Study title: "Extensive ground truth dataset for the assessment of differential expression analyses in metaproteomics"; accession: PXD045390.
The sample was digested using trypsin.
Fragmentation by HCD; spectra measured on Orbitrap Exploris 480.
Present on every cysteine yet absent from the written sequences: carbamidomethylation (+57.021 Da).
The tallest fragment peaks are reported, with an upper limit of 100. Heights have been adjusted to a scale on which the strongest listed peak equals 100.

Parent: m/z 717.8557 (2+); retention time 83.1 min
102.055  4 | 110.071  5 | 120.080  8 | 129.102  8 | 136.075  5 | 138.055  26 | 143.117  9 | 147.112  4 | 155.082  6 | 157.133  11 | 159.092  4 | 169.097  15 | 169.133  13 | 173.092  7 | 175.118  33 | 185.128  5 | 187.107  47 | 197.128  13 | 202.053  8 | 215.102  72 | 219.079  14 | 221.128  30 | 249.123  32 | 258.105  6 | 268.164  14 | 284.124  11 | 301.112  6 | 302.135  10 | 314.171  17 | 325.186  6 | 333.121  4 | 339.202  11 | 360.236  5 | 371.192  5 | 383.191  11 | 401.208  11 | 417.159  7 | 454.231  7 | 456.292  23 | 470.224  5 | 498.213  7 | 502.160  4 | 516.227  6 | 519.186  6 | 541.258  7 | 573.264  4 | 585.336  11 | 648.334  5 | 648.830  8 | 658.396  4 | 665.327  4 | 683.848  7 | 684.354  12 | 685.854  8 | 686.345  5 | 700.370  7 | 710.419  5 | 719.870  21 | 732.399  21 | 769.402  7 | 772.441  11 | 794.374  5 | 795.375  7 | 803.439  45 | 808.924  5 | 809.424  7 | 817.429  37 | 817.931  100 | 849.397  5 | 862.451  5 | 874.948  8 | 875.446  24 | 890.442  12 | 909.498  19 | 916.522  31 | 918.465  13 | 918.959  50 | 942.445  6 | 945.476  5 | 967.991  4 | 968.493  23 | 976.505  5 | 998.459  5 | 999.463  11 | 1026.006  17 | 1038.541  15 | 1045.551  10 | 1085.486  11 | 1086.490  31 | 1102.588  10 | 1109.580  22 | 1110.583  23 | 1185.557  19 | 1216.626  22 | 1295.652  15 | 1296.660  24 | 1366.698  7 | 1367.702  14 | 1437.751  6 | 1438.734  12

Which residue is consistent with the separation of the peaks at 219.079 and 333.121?
The gap comes to 114.042. The residue that fits is asparagine (N), residue mass 114.043.

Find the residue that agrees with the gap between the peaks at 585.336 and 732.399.
Here the gap is 147.063, a match for phenylalanine (F) with its residue mass of 147.068.

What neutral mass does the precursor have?
From (m/z − 1.00728) × 2 we get 1433.697 Da.

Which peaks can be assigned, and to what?
- 175.12: y1
- 456.29: y4
- 585.34: y5
- 732.40: y6
- 803.44: y7
- 916.52: y8
- 1102.59: y10
- 1216.63: y11
- 219.08: b2
- 333.12: b3
- 519.19: b5
- 155.08: b2-CH4SO
- 502.16: b5-NH3
- 685.85: precursor-CH4SO++
- 102.06: Imm-E
- 120.08: Imm-F

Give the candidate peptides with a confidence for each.
- AM(ox)NGEIAFEPALR: very strong
Probable co-eluting peptide: VDVSDPVAAWAEHNANLGKR (3+), giving b2 215.10, b3 314.17, y3 360.24, b5 516.23, y6 658.40, y7 772.44, y8 909.50, y9 1038.54, y10 1109.58, y11 1295.65, y12 1366.70